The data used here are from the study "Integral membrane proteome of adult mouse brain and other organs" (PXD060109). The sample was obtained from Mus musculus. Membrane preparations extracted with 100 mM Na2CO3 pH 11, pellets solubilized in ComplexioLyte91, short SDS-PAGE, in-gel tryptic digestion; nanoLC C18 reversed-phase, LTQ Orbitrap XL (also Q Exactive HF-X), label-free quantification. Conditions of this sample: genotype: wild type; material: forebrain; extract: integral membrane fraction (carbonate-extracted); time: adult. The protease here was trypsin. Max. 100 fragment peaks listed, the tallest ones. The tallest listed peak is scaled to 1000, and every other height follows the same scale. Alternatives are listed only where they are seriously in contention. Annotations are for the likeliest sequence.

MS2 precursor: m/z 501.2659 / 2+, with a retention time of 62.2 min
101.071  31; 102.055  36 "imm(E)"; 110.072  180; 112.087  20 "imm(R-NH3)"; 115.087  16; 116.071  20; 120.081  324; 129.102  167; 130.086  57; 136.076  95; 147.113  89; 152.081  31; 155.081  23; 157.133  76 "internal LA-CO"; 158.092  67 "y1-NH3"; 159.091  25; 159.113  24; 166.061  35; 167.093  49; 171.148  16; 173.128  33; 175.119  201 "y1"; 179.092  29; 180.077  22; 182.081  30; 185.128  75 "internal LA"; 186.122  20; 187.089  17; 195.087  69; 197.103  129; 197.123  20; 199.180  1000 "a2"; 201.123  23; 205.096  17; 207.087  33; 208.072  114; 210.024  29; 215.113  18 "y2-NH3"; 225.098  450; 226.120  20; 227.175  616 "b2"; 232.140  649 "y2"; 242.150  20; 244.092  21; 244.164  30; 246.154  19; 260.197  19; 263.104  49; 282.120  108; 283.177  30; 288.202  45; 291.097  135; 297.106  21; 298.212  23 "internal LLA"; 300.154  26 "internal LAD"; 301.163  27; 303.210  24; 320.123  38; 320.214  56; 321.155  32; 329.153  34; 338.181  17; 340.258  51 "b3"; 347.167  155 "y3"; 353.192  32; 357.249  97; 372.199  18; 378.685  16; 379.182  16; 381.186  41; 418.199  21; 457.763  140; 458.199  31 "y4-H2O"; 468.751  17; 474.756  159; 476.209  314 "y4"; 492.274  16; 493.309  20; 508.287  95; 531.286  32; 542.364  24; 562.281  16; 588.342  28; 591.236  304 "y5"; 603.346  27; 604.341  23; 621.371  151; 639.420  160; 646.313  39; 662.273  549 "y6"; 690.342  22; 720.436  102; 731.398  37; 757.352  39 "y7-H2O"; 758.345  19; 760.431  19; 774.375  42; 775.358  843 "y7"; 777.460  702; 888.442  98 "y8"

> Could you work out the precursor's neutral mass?
The m/z less the proton mass (1.00728), all multiplied by 2, is 1000.517 Da.

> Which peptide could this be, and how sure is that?
LLLADEN(deam)GR
Match probability: 99%
Other candidates: none

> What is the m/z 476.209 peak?
The m/z 476.209 peak is y4, meaning the last 4 residues (ENGR), charge 1+.

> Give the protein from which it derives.
Electrogenic aspartate/glutamate antiporter SLC25A12, mitochondrial (Slc25a12, Q8BH59), residues 507 to 515.

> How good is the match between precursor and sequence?
The calculated m/z equals 501.2667; accordingly, the error equals -1.7 ppm.